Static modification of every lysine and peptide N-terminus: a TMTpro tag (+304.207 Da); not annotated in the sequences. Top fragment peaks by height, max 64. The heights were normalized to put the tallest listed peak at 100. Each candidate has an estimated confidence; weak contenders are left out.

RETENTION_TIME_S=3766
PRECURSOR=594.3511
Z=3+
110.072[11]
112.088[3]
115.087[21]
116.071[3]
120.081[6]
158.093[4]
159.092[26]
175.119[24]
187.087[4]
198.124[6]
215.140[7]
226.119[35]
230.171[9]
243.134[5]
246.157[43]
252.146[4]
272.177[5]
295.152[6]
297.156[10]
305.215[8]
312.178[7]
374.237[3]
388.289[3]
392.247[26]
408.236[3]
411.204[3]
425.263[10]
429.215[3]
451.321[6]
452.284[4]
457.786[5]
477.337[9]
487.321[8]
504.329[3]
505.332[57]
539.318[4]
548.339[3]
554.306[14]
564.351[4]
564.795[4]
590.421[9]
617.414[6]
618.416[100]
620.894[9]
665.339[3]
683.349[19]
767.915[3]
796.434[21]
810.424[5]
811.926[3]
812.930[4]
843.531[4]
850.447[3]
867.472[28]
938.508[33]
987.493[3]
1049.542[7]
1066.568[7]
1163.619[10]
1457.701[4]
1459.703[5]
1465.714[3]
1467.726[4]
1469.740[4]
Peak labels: y1 +R at 175.119, y2 +H at 312.178, y3 +I at 425.263, y4 +E at 554.306, y5 +E at 683.349, y6 +L at 796.434, y7 +A at 867.472, y8 +A at 938.508, y9 +Q at 1066.568, y10 +P at 1163.619, b1 +S at 392.247, b2 +I at 505.332, b3 +L at 618.416, b5 +PQ at 843.531, y1-NH3 at 158.093, y2-NH3 at 295.152, y3-NH3 at 408.236, y5-H2O at 665.339, y7-NH3 at 850.447, y9-NH3 at 1049.542, b2-H2O at 487.321, a2 at 477.337, a3 at 590.421, internal PQ-CO at 198.124, internal LE-CO at 215.140, internal PQ at 226.119, internal LE at 243.134, internal PQA at 297.156, H immonium at 110.072, R-NH3 immonium at 112.088, cleaved tag at 305.215
Rank 1: SILPQAALEEIHR (prob. 0.99)
Modifications: only the fixed ones; Chemical formula: C73[13C]7H134N20[15N]2O23; Intensity explained: 69%; Bond coverage: 12 of 12; Protein: Short-chain dehydrogenase/reductase 3 (Dhrs3, O88876); Protein positions: 275-287; Species: Mus musculus; Measured neutral mass: 1780.031 Da; Order not fixed by the main ion series: none

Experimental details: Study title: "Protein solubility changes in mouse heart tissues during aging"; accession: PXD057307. Sample from Mus musculus. Experimental condition: material: heart tissue; fraction: 40. Peptides were produced with trypsin as the protease. These are HCD spectra acquired on Q Exactive HF.